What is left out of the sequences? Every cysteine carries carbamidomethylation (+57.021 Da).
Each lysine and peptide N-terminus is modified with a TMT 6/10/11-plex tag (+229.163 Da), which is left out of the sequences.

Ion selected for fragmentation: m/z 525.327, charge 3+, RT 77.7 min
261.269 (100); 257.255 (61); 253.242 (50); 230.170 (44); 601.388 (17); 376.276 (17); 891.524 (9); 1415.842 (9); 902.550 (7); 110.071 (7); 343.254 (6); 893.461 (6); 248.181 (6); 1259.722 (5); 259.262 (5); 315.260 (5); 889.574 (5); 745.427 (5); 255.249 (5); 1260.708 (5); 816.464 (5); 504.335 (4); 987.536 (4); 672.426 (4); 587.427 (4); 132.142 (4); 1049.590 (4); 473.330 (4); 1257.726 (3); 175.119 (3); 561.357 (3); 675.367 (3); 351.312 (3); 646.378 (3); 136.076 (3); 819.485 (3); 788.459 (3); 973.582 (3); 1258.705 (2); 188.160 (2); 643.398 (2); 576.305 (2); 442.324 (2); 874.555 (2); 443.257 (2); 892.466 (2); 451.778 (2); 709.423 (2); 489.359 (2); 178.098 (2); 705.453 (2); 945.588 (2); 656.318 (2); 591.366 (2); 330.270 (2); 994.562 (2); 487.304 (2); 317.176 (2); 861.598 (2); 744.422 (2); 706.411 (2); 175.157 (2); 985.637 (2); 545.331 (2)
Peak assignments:
230.170 whole tag
376.276 y1
451.778 b3 2+
504.335 y2
587.427 b1
601.388 y3
672.426 y4
874.555 a3
902.550 b3
945.588 a4
973.582 b4
987.536 y6
Peptide: KWEAPQK - 0.90
Modifications: only the fixed ones; Calculated monoisotopic mass: 1572.9596 Da; Matched intensity: 23%; Cleavages seen: 5 of 6; Stretches of unproven order: W2-E3

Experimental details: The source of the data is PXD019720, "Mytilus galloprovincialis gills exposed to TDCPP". The sample was obtained from Mytilus galloprovincialis. The sample: run type: fraction series; material: gills; mixed conditions: control, solvent control (acetone) and TDCPP 10 µg/L at 7 and 28 days; extract: high pH reversed-phase peptide fraction; fraction: fraction 7. For digestion, trypsin was used. MS/MS acquired on LTQ Orbitrap Elite.